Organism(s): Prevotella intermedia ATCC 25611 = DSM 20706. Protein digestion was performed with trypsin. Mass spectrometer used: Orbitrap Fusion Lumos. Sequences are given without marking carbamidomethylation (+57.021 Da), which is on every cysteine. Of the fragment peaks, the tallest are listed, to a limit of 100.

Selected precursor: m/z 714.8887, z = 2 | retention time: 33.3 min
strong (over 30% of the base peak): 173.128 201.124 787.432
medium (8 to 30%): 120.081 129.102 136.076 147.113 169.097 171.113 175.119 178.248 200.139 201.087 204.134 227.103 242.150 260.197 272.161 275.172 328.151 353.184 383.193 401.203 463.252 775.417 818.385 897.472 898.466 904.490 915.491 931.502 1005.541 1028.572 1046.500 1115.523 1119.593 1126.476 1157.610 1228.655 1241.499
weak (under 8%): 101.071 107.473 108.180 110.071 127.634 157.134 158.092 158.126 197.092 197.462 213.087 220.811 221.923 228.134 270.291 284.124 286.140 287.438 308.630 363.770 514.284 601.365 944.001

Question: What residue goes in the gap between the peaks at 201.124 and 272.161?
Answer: Subtraction gives 71.037, which matches the residue mass of alanine (A) (71.037).

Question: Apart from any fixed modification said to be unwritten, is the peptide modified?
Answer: Nope.

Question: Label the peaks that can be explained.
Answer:
147.11 → y1
204.13 → y2
275.17 → y3
463.25 → y5
787.43 → y8
915.49 → y9
1028.57 → y10
1157.61 → y11
1228.66 → y12
201.12 → b2
272.16 → b3
401.20 → b4
514.28 → b5
129.10 → y1-H2O
897.47 → y9-H2O
898.47 → y9-NH3
383.19 → b4-H2O
173.13 → a2
200.14 → int NI-CO
201.09 → int AE
228.13 → int NI
242.15 → int LQ
101.07 → immonium Q

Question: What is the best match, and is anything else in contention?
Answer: SIAELQPNISTAGK
Match probability: 0.99

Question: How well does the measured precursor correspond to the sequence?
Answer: theoretical_mz=714.8883; error=+0.6 ppm.